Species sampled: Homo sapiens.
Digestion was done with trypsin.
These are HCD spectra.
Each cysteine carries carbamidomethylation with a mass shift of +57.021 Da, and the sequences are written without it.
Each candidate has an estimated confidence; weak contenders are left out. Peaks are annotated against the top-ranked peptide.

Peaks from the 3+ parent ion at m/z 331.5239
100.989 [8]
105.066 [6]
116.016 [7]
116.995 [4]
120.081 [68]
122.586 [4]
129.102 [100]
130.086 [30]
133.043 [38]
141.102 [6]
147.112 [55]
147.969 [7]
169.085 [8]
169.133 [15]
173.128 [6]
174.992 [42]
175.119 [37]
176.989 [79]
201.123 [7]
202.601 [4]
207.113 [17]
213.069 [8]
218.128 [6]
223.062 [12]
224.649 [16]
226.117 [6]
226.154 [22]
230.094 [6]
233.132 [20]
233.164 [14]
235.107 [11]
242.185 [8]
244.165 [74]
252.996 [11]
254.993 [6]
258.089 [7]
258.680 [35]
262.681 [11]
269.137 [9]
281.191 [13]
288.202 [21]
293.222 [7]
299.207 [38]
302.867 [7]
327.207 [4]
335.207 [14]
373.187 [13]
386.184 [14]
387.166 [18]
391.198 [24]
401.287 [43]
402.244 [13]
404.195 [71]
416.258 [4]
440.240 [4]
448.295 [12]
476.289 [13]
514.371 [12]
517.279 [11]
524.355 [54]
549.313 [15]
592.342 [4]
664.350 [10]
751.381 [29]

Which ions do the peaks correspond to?
imm F (120.081); y2²⁺ (122.586); y1-H2O (129.102); y1-NH3 (130.086); imm C(cam) (133.043); y1 (147.112); y3²⁺ (202.601); y2-H2O (226.154); b2 (242.185); y2 (244.165); y3-H2O (386.184); y3-NH3 (387.166); y3 (404.195); y7²⁺ (440.240); b4 (476.289); y4 (517.279); y5 (664.350); y6 (751.381)

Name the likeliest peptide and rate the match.
LKSFICPK [0.99]

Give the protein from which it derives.
Fibrous sheath-interacting protein 2 (FSIP2, Q5CZC0), residues 1271 to 1278.

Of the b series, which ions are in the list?
b2 and b4.

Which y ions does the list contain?
y1, y2, y3, y4, y5, y6 and y7.